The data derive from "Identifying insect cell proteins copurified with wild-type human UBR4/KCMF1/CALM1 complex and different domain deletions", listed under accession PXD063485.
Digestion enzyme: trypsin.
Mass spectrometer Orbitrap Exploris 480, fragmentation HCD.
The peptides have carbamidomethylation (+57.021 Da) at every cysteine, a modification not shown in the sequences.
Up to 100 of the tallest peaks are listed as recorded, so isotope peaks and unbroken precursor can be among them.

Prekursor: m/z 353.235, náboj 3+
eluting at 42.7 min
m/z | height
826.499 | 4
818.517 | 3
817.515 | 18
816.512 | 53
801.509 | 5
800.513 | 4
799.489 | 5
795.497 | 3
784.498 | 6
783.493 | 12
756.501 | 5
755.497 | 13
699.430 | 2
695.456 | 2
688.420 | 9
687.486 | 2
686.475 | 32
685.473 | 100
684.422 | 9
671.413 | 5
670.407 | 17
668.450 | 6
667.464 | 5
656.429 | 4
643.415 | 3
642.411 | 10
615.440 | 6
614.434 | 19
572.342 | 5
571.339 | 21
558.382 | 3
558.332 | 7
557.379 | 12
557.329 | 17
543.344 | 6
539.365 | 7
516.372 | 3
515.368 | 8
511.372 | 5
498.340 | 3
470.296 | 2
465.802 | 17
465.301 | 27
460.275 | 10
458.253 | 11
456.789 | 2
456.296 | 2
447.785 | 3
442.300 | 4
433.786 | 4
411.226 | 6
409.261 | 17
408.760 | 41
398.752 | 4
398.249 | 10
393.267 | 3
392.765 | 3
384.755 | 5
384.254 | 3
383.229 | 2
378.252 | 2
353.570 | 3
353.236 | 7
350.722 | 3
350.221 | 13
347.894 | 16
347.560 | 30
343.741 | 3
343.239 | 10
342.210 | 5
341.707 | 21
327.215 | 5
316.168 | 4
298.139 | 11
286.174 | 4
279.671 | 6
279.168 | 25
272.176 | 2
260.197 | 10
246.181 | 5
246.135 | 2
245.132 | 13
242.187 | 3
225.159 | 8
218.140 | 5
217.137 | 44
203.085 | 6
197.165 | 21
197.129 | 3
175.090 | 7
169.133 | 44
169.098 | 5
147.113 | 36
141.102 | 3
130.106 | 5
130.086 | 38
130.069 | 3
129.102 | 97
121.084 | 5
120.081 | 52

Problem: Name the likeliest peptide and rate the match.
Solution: KLMAVRIVK
Match confidence: 0.99

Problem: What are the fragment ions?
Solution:
129.102: y1-H2O
130.086: y1-NH3
130.106: y1-H2O 13C
147.113: y1
175.090: int(MA-CO)
203.085: int(MA)
217.137: int(LM-CO)
218.140: int(LM-CO) 13C
225.159: b2-NH3
242.187: b2
245.132: int(LM)
246.135: int(LM) 13C
246.181: y2
316.168: int(LMA)
327.215: int(AVR)
341.707: b6-NH3++
342.210: b6-NH3++ 13C
343.239: y6++
343.741: y6++ 13C
347.560: precursor-NH3+++
347.894: precursor-NH3+++ 13C
350.221: b6++
350.722: b6++ 13C
353.236: precursor+++
353.570: precursor+++ 13C
398.249: b7-NH3++
398.752: b7-NH3++ 13C
408.760: y7++
409.261: y7++ 13C
447.785: b8-NH3++
456.296: b8++
456.789: y8-NH3++
458.253: int(MAVR)
465.301: y8++
465.802: y8++ 13C
498.340: y4-NH3
515.368: y4
516.372: y4 13C
614.434: y5
615.440: y5 13C
668.450: y6-NH3
685.473: y6
686.475: y6 13C
699.430: b6
795.497: b7-NH3
799.489: y7-NH3
816.512: y7
817.515: y7 13C
818.517: y7 13C2

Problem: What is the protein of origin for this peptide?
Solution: Ribosomal protein S5 (LOC113492600, Q4VM05), residues 101 to 109; the same sequence is also encoded elsewhere (other genes: 1).

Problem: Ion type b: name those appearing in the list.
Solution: b2, b6 and b8.

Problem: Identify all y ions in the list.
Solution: y1, y2, y4, y5, y6, y7 and y8.

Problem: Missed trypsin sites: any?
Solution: 2, after K1 and R6.